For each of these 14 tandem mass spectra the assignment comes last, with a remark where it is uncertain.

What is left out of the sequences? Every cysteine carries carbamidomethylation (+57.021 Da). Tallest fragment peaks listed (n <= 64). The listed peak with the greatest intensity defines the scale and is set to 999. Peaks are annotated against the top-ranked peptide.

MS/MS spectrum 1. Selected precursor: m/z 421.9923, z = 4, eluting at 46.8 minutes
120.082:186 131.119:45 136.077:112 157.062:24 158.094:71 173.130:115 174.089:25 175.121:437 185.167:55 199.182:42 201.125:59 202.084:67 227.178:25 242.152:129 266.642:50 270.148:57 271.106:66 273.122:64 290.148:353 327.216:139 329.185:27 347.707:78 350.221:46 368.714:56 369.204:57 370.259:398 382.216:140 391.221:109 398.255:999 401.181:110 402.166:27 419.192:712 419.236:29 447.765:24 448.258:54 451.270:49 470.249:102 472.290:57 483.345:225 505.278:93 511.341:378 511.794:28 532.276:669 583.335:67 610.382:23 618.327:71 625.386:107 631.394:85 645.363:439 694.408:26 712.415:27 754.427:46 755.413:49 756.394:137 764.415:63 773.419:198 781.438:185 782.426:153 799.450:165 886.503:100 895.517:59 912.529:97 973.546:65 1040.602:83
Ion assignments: 175.121 = y_1 +R, 290.148 = y_2 +D, 419.192 = y_3 +E, 532.276 = y_4 +L, 266.642 = y_4++, 645.363 = y_5 +L, 773.419 = y_6 +Q, 886.503 = y_7 +L, 973.546 = y_8 +S, 327.216 = b_3 +RLG, 398.255 = b_4 +A, 511.341 = b_5 +L, 625.386 = b_6 +N, 712.415 = b_7 +S, 799.450 = b_8 +S, 912.529 = b_9 +L, 1040.602 = b_10 +Q, 158.094 = y_1-NH3, 273.122 = y_2-NH3, 401.181 = y_3-H2O, 402.166 = y_3-NH3, 755.413 = y_6-H2O, 756.394 = y_6-NH3, 694.408 = b_7-H2O, 347.707 = b_7-H2O++, 781.438 = b_8-H2O, 782.426 = b_8-NH3, 391.221 = b_8-H2O++, 895.517 = b_9-NH3, 447.765 = b_9-H2O++, 448.258 = b_9-NH3++, 511.794 = b_10-H2O++, 370.259 = a_4, 483.345 = a_5, 173.130 = SL-CO internal, 174.089 = NS-CO internal, 199.182 = LL-CO internal, 201.125 = SL internal, 202.084 = NS internal, 227.178 = LL internal, 242.152 = LQ internal, 329.185 = SLQ internal
Call: RLGALNSSLQLLEDR
Match confidence: 99%
Other possibilities: nothing close
PTMs: none
Theoretical neutral mass: 1683.9268 Da
Residues whose order the peaks leave open: R1-G3

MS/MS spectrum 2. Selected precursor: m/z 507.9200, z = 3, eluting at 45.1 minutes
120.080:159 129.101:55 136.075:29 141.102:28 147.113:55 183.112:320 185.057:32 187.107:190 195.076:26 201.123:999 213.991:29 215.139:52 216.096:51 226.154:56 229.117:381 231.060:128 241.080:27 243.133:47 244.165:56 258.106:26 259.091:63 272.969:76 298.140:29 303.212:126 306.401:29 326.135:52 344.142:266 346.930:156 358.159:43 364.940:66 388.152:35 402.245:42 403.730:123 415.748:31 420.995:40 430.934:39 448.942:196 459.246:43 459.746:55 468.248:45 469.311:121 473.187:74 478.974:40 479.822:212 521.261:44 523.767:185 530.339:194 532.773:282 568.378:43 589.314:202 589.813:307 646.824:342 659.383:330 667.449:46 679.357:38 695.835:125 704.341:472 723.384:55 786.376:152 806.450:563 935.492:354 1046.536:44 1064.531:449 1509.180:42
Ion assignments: 147.113 = y_1 +K, 303.212 = y_2 +R, 530.339 = y_4 +NI, 659.383 = y_5 +E, 806.450 = y_6 +F, 403.730 = y_6++, 935.492 = y_7 +E, 468.248 = y_7++, 1064.531 = y_8 +E, 532.773 = y_8++, 589.314 = y_9++ +I, 646.824 = y_10++ +D, 704.341 = y_11++ +D, 229.117 = b_2 +LD, 344.142 = b_3 +D, 129.101 = y_1-H2O, 459.246 = y_7-H2O++, 1046.536 = y_8-H2O, 523.767 = y_8-H2O++, 695.835 = y_11-NH3++, 326.135 = b_3-H2O, 201.123 = a_2, 215.139 = IE-CO internal, 231.060 = DD internal, 241.080 = EE-H2O internal, 243.133 = IE internal, 259.091 = EE internal, 358.159 = DIE internal, 473.187 = DDIE internal, 120.080 = F immonium, 459.746 = y_7-H2O++ isotope, 589.813 = y_9++ isotope
Call: LDDIEEFENIRK at M+1
Match confidence: 70%
Other possibilities: something else (30%)

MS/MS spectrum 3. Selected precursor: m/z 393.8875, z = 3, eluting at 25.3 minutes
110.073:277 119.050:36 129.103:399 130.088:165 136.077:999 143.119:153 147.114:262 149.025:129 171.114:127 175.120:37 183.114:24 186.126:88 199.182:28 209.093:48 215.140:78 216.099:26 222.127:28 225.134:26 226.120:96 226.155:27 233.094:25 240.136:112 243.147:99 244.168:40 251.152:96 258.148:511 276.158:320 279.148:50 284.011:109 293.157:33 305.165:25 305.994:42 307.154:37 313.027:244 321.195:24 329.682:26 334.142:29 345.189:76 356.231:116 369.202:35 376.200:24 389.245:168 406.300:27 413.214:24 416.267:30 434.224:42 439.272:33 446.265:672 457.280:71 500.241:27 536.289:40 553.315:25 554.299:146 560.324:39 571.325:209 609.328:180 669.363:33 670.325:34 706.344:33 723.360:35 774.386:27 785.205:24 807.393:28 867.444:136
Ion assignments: 147.114 = y_1 +K, 276.158 = y_2 +E, 389.245 = y_3 +I, 446.265 = y_4 +G, 609.328 = y_5 +Y, 305.165 = y_5++, 243.147 = b_2 +NK, 356.231 = b_3 +I, 457.280 = b_4 +T, 571.325 = b_5 +N, 129.103 = y_1-H2O, 130.088 = y_1-NH3, 258.148 = y_2-H2O, 706.344 = y_6-NH3, 807.393 = y_7-NH3, 225.134 = b_2-H2O, 226.120 = b_2-NH3, 439.272 = b_4-H2O, 553.315 = b_5-H2O, 554.299 = b_5-NH3, 774.386 = b_7-NH3, 143.119 = GI-CO internal, 171.114 = GI internal, 215.140 = IT internal, 216.099 = TN internal, 136.077 = Y immonium
Call: NKITNYGIEK
Match confidence: 99%
Other possibilities: nothing close
PTMs: none
Theoretical neutral mass: 1178.6295 Da
Residues whose order the peaks leave open: N1-K2

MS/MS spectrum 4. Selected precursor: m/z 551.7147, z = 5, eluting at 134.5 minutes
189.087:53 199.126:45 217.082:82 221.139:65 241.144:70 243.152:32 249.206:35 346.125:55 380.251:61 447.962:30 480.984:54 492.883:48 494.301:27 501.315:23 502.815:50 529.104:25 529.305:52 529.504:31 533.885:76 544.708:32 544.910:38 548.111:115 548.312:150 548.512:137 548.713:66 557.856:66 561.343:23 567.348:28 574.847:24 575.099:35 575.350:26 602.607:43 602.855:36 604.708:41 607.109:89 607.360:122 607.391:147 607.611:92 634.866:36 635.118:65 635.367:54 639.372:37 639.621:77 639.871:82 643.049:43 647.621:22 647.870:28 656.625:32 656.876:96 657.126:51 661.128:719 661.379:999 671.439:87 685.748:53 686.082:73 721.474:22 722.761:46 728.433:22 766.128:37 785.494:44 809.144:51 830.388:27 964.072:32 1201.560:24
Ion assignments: 380.251 = y_6++, 501.315 = y_8++ +LE, 557.856 = y_9++ +L, 607.391 = y_10++ +V, 671.439 = y_11++ +K, 447.962 = y_11+++, 480.984 = y_12+++ +V, 785.494 = y_13++ +E, 604.708 = y_15+++ +LE, 964.072 = y_16++ +D, 643.049 = y_16+++, 685.748 = y_17+++ +K, 728.433 = y_18+++ +Q, 766.128 = y_19+++ +L, 809.144 = y_20+++ +E, 529.104 = y_22^5 +SE, 548.111 = p-H2O^5, 548.312 = p-NH3^5, 346.125 = SEE internal, 529.305 = y_22^5 isotope, 529.504 = y_22^5 2nd isotope, 548.512 = p-NH3^5 isotope, 548.713 = p-NH3^5 2nd isotope, 686.082 = y_17+++ isotope
Call: [Acetyl]-ASEELQKDLEEVKVLLEKATRKR
Match confidence: 99%
Other possibilities: nothing close
PTMs: acetylation on the N-terminus
Theoretical neutral mass: 2753.5287 Da
Residues whose order the peaks leave open: S2-E3, L9-E10, L16-E17, K18-R23

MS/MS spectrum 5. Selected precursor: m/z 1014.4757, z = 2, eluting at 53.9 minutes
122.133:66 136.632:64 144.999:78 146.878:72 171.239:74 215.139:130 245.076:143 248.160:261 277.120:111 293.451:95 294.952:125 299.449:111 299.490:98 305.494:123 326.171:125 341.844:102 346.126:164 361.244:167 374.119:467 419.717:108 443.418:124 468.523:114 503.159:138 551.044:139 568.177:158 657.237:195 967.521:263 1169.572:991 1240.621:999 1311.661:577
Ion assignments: 248.160 = y_2 +TK, 361.244 = y_3 +I, 967.521 = y_8, 1169.572 = y_10 +N[Deamidated]S, 1240.621 = y_11 +A, 1311.661 = y_12 +A, 215.139 = b_2 +IT, 326.171 = b_3-H2O, 245.076 = ED internal, 346.126 = TED internal, 374.119 = EDE internal, 503.159 = EDEE internal
Call: ITEDEEAAN[Deamidated]SGYSWLITK
Match confidence: 90%
Other possibilities: nothing close
PTMs: deamidation on N9
Theoretical neutral mass: 2026.9371 Da
Residues whose order the peaks leave open: I1-T2, E3-E6, N9-S10, G11-L15, T17-K18

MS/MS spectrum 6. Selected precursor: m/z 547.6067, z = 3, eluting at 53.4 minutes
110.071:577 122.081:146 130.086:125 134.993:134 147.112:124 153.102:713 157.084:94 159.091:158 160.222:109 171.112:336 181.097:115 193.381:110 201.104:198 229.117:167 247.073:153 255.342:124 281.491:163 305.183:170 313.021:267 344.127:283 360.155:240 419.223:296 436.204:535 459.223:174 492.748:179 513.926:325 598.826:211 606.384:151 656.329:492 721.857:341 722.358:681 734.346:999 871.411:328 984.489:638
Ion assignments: 147.112 = y_1 +K, 305.183 = y_3 +GT, 419.223 = y_4 +N, 734.346 = y_6 +WQ[Deamidated], 871.411 = y_7 +H, 436.204 = y_7++, 984.489 = y_8 +L, 492.748 = y_8++, 598.826 = y_10++ +LV, 656.329 = y_11++ +D, 721.857 = y_12++ +M, 513.926 = y_13+++ +P, 130.086 = y_1-NH3, 181.097 = b_2-H2O, 171.112 = a_2, 229.117 = DL internal, 247.073 = MD internal, 344.127 = PMD internal, 360.155 = MDL internal, 459.223 = MDLV internal, 110.071 = H immonium, 159.091 = W immonium
Call: TPMDLVLHWQ[Deamidated]NGTK
Match confidence: 65%
Other possibilities: TPMDLVLHWQN[Deamidated]GTK (30%)
Same sequence; the site is what is uncertain.

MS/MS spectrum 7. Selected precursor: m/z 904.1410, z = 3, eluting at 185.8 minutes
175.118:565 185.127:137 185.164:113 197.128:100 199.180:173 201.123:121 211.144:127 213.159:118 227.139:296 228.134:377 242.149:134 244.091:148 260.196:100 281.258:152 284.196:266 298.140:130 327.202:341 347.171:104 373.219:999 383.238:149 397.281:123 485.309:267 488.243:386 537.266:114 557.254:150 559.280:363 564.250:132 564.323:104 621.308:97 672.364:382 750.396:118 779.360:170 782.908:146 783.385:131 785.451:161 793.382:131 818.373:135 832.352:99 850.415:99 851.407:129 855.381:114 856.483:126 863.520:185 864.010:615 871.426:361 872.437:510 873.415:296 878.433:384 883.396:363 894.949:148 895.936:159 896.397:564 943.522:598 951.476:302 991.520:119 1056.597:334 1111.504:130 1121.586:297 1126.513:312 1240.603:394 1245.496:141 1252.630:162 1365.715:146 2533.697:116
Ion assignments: 175.118 = y_1 +R, 373.219 = y_3 +PT, 488.243 = y_4 +D, 559.280 = y_5 +A, 672.364 = y_6 +L, 785.451 = y_7 +L, 856.483 = y_8 +A, 943.522 = y_9 +S, 1056.597 = y_10 +I, 564.250 = b_10++, 1240.603 = b_11 +I, 818.373 = b_8-H2O, 228.134 = AGV internal
Call: N[Deamidated]DIQHAGVQYILDSVISALLADPTR
Match confidence: 60%
Other possibilities: NDIQHAGVQ[Deamidated]YILDSVISALLADPTR (15%); NDIQ[Deamidated]HAGVQYILDSVISALLADPTR (10%)
Same sequence; the site is what is uncertain.

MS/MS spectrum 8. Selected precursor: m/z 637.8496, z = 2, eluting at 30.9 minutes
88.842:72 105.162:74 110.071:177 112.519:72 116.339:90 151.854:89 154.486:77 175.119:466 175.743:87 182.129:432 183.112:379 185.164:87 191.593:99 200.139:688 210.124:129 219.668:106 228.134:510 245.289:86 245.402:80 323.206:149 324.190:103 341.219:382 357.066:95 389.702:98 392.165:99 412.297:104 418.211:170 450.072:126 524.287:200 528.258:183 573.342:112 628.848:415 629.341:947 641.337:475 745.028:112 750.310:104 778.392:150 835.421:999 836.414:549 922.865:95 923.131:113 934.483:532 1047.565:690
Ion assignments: 175.119 = y_1 +R, 528.258 = y_4 +THD, 641.337 = y_5 +L, 778.392 = y_6 +H, 389.702 = y_6++, 835.421 = y_7 +G, 418.211 = y_7++, 934.483 = y_8 +V, 1047.565 = y_9 +L, 524.287 = y_9++, 228.134 = b_2 +QV, 341.219 = b_3 +L, 210.124 = b_2-H2O, 323.206 = b_3-H2O, 324.190 = b_3-NH3, 200.139 = a_2, 628.848 = p-H2O++, 629.341 = p-NH3++, 110.071 = H immonium
Call: QVLVGHLTHDR
Match confidence: 99%
Other possibilities: nothing close
PTMs: none
Theoretical neutral mass: 1273.6891 Da
Residues whose order the peaks leave open: Q1-V2, T8-D10

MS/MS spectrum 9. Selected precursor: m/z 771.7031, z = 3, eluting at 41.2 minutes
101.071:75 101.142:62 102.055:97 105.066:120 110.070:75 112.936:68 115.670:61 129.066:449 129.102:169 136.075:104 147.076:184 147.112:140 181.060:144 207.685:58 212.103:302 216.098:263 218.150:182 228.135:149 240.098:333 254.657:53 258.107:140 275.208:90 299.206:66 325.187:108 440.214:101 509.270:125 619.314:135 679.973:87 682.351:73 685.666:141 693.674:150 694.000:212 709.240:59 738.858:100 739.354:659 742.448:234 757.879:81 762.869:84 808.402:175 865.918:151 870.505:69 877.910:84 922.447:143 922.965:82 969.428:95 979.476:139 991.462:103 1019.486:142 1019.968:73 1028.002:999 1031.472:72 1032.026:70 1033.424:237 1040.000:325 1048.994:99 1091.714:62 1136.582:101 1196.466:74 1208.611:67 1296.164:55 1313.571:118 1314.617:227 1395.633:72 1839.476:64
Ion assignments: 147.112 = y_1 +K, 275.208 = y_2 +K, 742.448 = y_6, 870.505 = y_7 +Q, 757.879 = y_12++, 808.402 = y_13++ +T, 865.918 = y_14++ +D, 922.447 = y_15++ +L, 979.476 = y_16++ +N, 1028.002 = y_17++ +P, 1019.968 = b_17++, 129.102 = y_1-H2O, 1019.486 = y_17-NH3++, 325.187 = PNL internal, 440.214 = PNLD internal, 101.071 = Q immonium, 102.055 = E immonium, 110.070 = H immonium
Call: [Carbamyl]-SQPNLDTCAFHEQPELQKK
Match confidence: 99%
Other possibilities: nothing close
PTMs: carbamylation on the N-terminus
Theoretical neutral mass: 2312.0855 Da
Residues whose order the peaks leave open: S1-Q2, C8-E12, P14-Q17

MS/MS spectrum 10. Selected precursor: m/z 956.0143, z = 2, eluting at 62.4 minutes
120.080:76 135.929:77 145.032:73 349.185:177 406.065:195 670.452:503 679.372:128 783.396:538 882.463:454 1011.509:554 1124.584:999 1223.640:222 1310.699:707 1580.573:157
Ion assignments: 349.185 = y_3 +SSR, 783.396 = y_7, 882.463 = y_8 +V, 1011.509 = y_9 +E, 1124.584 = y_10 +I, 1223.640 = y_11 +V, 1310.699 = y_12 +S, 120.080 = F immonium
Call: LSQTGLSVIEVTSFVSSR at M+1
Match confidence: 90%
Other possibilities: nothing close
PTMs: none
Theoretical neutral mass: 1909.0157 Da
Residues whose order the peaks leave open: L1-L6, T12-V15, S16-R18

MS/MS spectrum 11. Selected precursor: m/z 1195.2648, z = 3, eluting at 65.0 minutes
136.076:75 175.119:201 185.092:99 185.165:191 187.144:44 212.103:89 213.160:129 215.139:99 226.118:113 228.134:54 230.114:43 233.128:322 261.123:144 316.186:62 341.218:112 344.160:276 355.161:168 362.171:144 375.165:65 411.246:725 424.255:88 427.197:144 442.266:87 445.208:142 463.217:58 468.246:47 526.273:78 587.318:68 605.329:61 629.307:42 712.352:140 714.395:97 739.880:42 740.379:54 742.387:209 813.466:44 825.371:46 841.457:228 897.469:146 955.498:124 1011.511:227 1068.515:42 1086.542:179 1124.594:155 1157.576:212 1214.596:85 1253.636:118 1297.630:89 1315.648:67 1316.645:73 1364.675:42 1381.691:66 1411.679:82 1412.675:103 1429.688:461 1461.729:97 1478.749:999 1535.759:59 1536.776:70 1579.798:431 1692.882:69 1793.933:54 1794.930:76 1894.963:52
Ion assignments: 175.119 = y_1 +R, 411.246 = y_3 +HV, 526.273 = y_4 +D, 712.352 = y_5 +W, 897.469 = y_7 +GK, 1011.511 = y_8 +N, 1124.594 = y_9 +I, 1253.636 = y_10 +E, 1381.691 = y_11 +Q, 1478.749 = y_12 +P, 739.880 = y_12++, 1579.798 = y_13 +T, 1692.882 = y_14 +I, 1793.933 = y_15 +T, 1894.963 = y_16 +T, 213.160 = b_2 +IV, 341.218 = b_3 +Q, 442.266 = b_4 +T, 605.329 = b_5 +Y, 742.387 = b_6 +H, 841.457 = b_7 +V, 955.498 = b_8 +N, 1086.542 = b_9 +M, 1157.576 = b_10 +A, 1214.596 = b_11 +G, 1315.648 = b_12 +T, 1429.688 = b_13 +N, 1364.675 = y_11-NH3, 1461.729 = y_12-NH3, 424.255 = b_4-H2O, 587.318 = b_5-H2O, 1297.630 = b_12-H2O, 1411.679 = b_13-H2O, 185.165 = a_2, 714.395 = a_6, 813.466 = a_7, 187.144 = TI-CO internal, 212.103 = NP internal, 215.139 = TI internal, 226.118 = PQ internal, 228.134 = VQ internal, 230.114 = QT internal, 233.128 = PY-CO internal, 261.123 = PY internal, 316.186 = TTI internal, 344.160 = PYT-H2O internal, 355.161 = PQE internal, 362.171 = PYT internal, 375.165 = NPY internal, 463.217 = PYTT internal, 468.246 = PQEI internal, 136.076 = Y immonium, 740.379 = y_12++ isotope, 1316.645 = b_12 isotope, 1412.675 = b_13-H2O isotope, 1794.930 = y_15 isotope
Call: IVQTYHVNMAGTNPYTTITPQEINGKWDHVR
Match confidence: 99%
Other possibilities: nothing close
PTMs: none
Theoretical neutral mass: 3582.7678 Da
Residues whose order the peaks leave open: I1-V2, P14-Y15, G25-K26, H29-V30

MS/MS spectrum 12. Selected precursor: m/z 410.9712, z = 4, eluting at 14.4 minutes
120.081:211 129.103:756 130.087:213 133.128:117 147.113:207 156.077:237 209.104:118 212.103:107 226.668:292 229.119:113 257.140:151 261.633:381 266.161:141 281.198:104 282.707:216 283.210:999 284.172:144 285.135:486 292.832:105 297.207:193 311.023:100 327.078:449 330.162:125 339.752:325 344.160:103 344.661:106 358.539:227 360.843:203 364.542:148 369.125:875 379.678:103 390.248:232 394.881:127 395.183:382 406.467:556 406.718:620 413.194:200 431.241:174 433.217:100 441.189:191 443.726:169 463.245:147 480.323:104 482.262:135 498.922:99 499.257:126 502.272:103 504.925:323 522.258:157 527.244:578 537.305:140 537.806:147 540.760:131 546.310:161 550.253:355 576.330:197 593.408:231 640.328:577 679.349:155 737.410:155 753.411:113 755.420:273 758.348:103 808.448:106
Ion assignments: 147.113 = y_1 +K, 284.172 = y_2 +H, 431.241 = y_3 +F, 755.420 = y_6 +PNI, 546.310 = y_9++ +HAK, 364.542 = y_9+++, 285.135 = b_2 +HF, 413.194 = b_3 +Q, 550.253 = b_4 +H, 344.160 = b_5++ +H, 758.348 = b_6 +A, 379.678 = b_6++, 443.726 = b_7++ +K, 679.349 = b_11++, 498.922 = b_12+++ +H, 129.103 = y_1-H2O, 130.087 = y_1-NH3, 266.161 = y_2-H2O, 395.183 = b_3-H2O, 540.760 = b_9-NH3++, 257.140 = a_2, 522.258 = a_4, 406.467 = p-H2O++++, 120.081 = F immonium, 406.718 = p-H2O++++ isotope, 499.257 = b_12+++ isotope
Call: HFQHHAKPNIFHK
Match confidence: 99%
Other possibilities: nothing close
PTMs: none
Theoretical neutral mass: 1639.8484 Da
Residues whose order the peaks leave open: H1-F2, P8-I10

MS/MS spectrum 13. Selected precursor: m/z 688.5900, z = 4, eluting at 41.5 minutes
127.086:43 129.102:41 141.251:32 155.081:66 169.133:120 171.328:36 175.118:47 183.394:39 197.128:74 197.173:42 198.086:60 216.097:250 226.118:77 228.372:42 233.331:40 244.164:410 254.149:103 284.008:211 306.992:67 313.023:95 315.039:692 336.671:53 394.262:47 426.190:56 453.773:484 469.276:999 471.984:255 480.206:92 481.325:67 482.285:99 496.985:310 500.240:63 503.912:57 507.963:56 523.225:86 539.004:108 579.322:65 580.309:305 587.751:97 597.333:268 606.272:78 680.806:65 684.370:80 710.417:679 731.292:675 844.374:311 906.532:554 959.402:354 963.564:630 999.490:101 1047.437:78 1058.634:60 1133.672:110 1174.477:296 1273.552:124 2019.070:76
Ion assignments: 244.164 = y_2 +PK, 469.276 = y_4 +PQ, 597.333 = y_5 +Q, 710.417 = y_6 +L, 906.532 = y_8 +PV, 453.773 = y_8++, 963.564 = y_9 +G, 482.285 = y_9++, 1133.672 = y_11 +GL, 731.292 = b_6, 844.374 = b_7 +L, 959.402 = b_8 +D, 480.206 = b_8++, 1174.477 = b_10 +SQ, 587.751 = b_10++, 1273.552 = b_11 +V, 680.806 = b_12++ +S, 129.102 = y_1-H2O, 580.309 = y_5-NH3, 127.086 = GP-CO internal, 155.081 = GP internal, 169.133 = PV-CO internal, 197.128 = PV internal, 198.086 = SQ-H2O internal, 216.097 = SQ internal, 226.118 = QP internal, 254.149 = GPV internal
Call: TREDNDLDSQVSQ[Deamidated]EGLGPVLQPQPK
Match confidence: 80%
Other possibilities: TREDNDLDSQVSQEGLGPVLQPQPK at M+1 (15%)
A deamidated peptide is hard to tell from a heavier isotope of the unmodified one.

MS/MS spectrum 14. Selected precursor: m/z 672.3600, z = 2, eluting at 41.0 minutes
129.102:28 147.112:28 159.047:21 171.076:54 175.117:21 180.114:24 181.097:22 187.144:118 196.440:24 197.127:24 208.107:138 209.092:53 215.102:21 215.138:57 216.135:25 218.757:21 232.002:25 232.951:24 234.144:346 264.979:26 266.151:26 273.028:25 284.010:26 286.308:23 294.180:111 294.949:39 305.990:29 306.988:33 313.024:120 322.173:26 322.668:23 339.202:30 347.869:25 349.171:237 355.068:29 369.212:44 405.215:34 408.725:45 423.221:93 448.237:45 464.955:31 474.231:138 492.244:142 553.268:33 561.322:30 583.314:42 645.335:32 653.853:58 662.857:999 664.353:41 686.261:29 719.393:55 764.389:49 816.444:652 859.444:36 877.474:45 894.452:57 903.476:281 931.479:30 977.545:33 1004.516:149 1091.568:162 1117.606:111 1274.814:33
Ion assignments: 147.112 = y_1 +K, 234.144 = y_2 +S, 349.171 = y_3 +D, 448.237 = y_4 +V, 561.322 = y_5 +L, 719.393 = y_7 +SA, 816.444 = y_8 +P, 408.725 = y_8++, 903.476 = y_9 +S, 1004.516 = y_10 +T, 1117.606 = y_11 +L, 339.202 = b_3 +QPL, 129.102 = y_1-H2O, 216.135 = y_2-H2O, 208.107 = b_2-H2O, 209.092 = b_2-NH3, 322.173 = b_3-NH3, 423.221 = b_4-NH3, 764.389 = b_8-H2O, 877.474 = b_9-H2O, 1091.568 = b_11-H2O, 662.857 = p-H2O++, 187.144 = LT-CO internal, 197.127 = LT-H2O internal, 215.102 = VD internal, 215.138 = LT internal, 369.212 = PSAL internal
Call: QPLTSPSALVDSK at M+1
Match confidence: 90%
Other possibilities: nothing close
PTMs: none
Theoretical neutral mass: 1341.7140 Da
Residues whose order the peaks leave open: Q1-P2, S7-A8

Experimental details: Sample source (organism): Homo sapiens. Cleavage enzyme: trypsin. Ion dissociation was performed by HCD.